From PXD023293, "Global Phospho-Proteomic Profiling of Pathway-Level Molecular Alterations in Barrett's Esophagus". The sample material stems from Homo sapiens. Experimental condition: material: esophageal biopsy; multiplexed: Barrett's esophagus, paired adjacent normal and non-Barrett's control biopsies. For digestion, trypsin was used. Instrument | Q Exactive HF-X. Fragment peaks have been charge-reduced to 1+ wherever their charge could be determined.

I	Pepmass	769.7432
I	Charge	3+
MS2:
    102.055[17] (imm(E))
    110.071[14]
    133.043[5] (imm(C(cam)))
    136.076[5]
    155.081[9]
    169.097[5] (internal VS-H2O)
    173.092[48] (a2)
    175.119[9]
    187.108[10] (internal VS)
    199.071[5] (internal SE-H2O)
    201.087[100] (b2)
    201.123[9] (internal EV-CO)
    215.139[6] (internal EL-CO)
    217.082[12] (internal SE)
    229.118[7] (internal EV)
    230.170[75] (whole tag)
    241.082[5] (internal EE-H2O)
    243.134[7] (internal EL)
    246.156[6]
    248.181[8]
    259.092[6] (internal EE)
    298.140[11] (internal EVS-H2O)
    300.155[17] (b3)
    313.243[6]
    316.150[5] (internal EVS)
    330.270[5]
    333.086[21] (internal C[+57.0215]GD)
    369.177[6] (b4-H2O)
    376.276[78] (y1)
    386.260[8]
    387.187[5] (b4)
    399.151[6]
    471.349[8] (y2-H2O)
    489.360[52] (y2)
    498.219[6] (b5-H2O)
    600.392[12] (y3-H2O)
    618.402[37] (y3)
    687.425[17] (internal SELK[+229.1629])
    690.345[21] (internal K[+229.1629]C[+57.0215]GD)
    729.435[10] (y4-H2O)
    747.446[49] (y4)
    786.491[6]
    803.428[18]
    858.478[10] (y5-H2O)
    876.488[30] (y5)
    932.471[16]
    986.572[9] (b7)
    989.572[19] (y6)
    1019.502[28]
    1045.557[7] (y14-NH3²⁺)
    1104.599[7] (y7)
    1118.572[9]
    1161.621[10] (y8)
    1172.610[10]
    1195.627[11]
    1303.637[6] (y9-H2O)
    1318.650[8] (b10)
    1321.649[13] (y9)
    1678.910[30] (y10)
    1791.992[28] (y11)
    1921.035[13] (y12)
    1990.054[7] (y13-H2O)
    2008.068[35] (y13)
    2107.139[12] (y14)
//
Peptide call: AEVSELK[+229.1629]C[+57.0215]GDLEEELK[+229.1629]
Match confidence: confident
Mass error: -0.2 ppm
Matched intensity: 84%
Backbone bonds with an ion: 14 of 15
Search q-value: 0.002
Species: Homo sapiens
Observed mass: 2306.208 Da